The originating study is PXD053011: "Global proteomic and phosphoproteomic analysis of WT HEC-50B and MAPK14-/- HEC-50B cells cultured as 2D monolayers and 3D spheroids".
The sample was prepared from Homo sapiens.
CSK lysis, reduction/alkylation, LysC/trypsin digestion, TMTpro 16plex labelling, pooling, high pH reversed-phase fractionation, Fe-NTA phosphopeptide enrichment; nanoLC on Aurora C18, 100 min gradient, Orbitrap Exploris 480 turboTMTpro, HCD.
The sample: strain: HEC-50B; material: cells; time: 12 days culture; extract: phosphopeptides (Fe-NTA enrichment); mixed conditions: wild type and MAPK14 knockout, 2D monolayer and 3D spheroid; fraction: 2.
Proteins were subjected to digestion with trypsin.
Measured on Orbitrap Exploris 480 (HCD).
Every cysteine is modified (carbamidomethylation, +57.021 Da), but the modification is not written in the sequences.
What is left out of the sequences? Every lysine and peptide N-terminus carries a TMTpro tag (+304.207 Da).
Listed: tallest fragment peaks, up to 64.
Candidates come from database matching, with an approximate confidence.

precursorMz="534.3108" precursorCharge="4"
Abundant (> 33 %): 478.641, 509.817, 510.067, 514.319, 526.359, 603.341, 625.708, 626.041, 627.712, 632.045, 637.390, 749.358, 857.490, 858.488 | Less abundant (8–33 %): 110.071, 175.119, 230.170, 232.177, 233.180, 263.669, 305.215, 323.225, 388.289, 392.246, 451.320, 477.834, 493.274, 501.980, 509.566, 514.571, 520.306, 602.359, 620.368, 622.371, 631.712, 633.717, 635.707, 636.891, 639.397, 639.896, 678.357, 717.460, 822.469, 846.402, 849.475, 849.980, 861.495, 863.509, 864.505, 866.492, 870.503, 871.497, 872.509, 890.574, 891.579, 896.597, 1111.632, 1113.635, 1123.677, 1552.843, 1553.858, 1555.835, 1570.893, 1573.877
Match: SQT[Phospho]PERPAKK (99%)
Monoisotopic mass: 2133.2129 Da
Error: +0.6 ppm
Cleavages seen: 6 of 9
Residues whose order the peaks leave open: P4-R6, A8-K9
Matched peaks: 451.32 -> y1, 477.83 -> y3++, 526.36 -> y4++, 717.46 -> y7++, 478.64 -> y7+++, 392.25 -> b1, 520.31 -> b2, 603.34 -> b3-H3PO4, 493.27 -> b6-H3PO4++, 509.82 -> parent-H3PO4++++, 305.22 -> tag ion, 510.07 -> parent-H3PO4++++ iso1